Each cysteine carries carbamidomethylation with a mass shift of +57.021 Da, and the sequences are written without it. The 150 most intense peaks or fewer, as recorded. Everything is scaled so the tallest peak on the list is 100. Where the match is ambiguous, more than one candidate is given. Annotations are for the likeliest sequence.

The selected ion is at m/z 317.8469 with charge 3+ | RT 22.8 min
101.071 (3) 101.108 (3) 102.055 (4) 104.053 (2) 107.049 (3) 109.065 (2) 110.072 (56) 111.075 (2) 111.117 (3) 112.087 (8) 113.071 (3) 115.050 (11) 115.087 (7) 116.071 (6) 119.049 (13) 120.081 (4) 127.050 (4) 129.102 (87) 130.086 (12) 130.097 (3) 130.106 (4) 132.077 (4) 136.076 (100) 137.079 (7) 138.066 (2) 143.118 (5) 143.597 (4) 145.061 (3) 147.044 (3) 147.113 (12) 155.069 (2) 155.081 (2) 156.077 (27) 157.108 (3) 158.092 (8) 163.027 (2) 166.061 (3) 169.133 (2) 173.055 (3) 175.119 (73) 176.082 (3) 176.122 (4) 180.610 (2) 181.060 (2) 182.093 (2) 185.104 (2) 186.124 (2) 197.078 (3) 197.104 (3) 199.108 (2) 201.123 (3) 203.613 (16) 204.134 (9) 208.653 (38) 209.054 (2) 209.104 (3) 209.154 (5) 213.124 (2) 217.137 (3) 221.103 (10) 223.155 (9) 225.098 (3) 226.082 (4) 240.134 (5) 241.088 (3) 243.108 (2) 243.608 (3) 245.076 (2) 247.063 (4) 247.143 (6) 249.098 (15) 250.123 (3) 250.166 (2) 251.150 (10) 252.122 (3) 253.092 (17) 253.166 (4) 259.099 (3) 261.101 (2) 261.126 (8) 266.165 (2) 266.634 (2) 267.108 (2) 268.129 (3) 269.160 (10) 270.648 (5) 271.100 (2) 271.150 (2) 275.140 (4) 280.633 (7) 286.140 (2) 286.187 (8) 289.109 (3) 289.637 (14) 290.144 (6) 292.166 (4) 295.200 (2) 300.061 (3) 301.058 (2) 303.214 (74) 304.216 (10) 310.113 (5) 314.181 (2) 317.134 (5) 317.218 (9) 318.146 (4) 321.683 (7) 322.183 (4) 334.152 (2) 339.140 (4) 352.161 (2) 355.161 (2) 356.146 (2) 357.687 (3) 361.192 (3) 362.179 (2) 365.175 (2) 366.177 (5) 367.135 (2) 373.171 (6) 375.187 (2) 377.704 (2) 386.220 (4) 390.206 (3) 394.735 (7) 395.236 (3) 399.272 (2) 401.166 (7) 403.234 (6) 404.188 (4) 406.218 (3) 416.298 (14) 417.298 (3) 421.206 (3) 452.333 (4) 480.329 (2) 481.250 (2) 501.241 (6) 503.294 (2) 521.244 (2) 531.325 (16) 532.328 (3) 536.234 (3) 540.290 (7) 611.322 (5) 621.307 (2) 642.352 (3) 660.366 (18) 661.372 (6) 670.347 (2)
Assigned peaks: 175.119 [y1 +R] | 303.214 [y2 +K] | 416.298 [y3 +I] | 208.653 [y3++] | 531.325 [y4 +D] | 266.165 [y4++] | 660.366 [y5 +E] | 394.735 [y6++ +K] | 292.166 [b2 +YK] | 421.206 [b3 +E] | 536.234 [b4 +D] | 157.108 [y1-H2O] | 158.092 [y1-NH3] | 286.187 [y2-NH3] | 143.597 [y2-NH3++] | 399.272 [y3-NH3] | 642.352 [y5-H2O] | 321.683 [y5-H2O++] | 386.220 [y6-NH3++] | 275.140 [b2-NH3] | 245.076 [int. ED] | 355.161 [int. KED-H2O] | 373.171 [int. KED] | 101.108 [immonium K] | 102.055 [immonium E] | 112.087 [immonium R-NH3] | 136.076 [immonium Y] | 137.079 [immonium Y iso1] | 176.122 [y1 iso1] | 209.154 [y3++ iso1] | 304.216 [y2 iso1] | 322.183 [y5-H2O++ iso1] | 395.236 [y6++ iso1] | 417.298 [y3 iso1] | 532.328 [y4 iso1] | 661.372 [y5 iso1]
Assignment: YKEDIKR
Probability: 0.99
Modified residues: none | Chemical formula: C42H70N12O13 | Error: +0.4 ppm | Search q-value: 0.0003 | Neutral mass: 950.519 Da | Order taken from the database: none

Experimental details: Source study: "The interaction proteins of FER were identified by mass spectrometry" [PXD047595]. Species: Arabidopsis thaliana. Sample conditions: genotype: FER-GFP transgenic; treatment: FER-GFP pull-down. Proteins were subjected to digestion with trypsin. Acquired on Q Exactive Plus with HCD.